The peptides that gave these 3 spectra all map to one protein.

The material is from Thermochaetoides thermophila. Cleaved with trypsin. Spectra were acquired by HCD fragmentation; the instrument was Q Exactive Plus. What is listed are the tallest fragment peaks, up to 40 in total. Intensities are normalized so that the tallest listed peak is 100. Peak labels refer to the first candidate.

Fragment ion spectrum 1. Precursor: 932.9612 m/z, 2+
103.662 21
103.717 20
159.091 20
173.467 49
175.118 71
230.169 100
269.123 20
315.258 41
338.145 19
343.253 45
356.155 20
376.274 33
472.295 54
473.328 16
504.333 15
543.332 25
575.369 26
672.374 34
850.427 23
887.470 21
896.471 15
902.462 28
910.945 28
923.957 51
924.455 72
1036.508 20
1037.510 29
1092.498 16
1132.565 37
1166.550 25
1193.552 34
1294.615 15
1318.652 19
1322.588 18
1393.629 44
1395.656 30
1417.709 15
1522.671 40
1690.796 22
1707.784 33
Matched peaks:
230.169	intact tag
924.455	precursor-NH3^2
175.118	y(1)
472.295	b(2)
923.957	precursor-H2O^2
343.253	b(1)
1393.629	y(13)
315.258	a(1)
1522.671	y(14)
1132.565	b(9)
1193.552	y(11)
672.374	b(4)
543.332	b(3)
1690.796	b(14)
887.470	b(6)
159.091	W immonium
1318.652	b(10)
1322.588	y(12)
1092.498	y(10)
1417.709	b(11)
Top candidate: (tmt)-IEAETNSTGWVSADR (secure, 99%)

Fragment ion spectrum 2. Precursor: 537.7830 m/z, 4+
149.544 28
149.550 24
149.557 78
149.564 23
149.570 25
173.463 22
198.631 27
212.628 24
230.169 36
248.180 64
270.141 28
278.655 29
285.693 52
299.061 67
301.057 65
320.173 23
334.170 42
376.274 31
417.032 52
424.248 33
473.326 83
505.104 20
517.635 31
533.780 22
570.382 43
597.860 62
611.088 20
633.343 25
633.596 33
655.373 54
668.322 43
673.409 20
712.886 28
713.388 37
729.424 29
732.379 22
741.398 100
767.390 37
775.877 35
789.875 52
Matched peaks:
741.398	y(13)^2
473.326	y(2)
597.860	y(10)^2
655.373	y(11)^2
285.693	y(3)^2
789.875	b(14)^2
570.382	y(3)
334.170	b(4)^2
713.388	y(12)^2 iso1
230.169	intact tag
424.248	b(2)
376.274	y(1)
270.141	b(3)^2
712.886	y(12)^2
212.628	b(2)^2
Top candidate: (tmt)-GHDQGDDGSGRPAVPPK(tmt) (secure, 99%)

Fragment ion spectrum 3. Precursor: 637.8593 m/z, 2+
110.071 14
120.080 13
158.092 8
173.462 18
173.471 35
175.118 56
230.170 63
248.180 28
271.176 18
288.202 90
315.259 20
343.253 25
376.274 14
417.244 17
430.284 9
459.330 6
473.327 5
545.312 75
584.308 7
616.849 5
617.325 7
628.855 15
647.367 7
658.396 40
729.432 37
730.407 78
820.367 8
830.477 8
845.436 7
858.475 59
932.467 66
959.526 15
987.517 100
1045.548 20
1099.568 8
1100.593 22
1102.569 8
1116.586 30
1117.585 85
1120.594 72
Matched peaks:
987.517	b(7)
288.202	y(2)
730.407	y(6)
545.312	b(3)
932.467	y(8)
230.170	intact tag
858.475	b(6)
175.118	y(1)
658.396	b(4)
729.432	b(5)
343.253	b(1)
1100.593	b(8)
315.259	a(1)
271.176	y(2)-NH3
417.244	y(3)
628.855	precursor-H2O^2
959.526	a(7)
430.284	b(2)
158.092	y(1)-NH3
830.477	a(6)
845.436	y(7)
617.325	y(5)
Top candidate: (tmt)-ISDIAEELR (secure, 99%)

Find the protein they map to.
Protein kinase C-like (CTHT_0037100, G0S7P8, Chaetomium thermophilum).

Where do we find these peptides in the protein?
GHDQGDDGSGRPAVPPK (85-101), ISDIAEELR (316-324), IEAETNSTGWVSADR (328-342).

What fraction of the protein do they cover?
They account for 41 of the protein's 1147 residues (4%).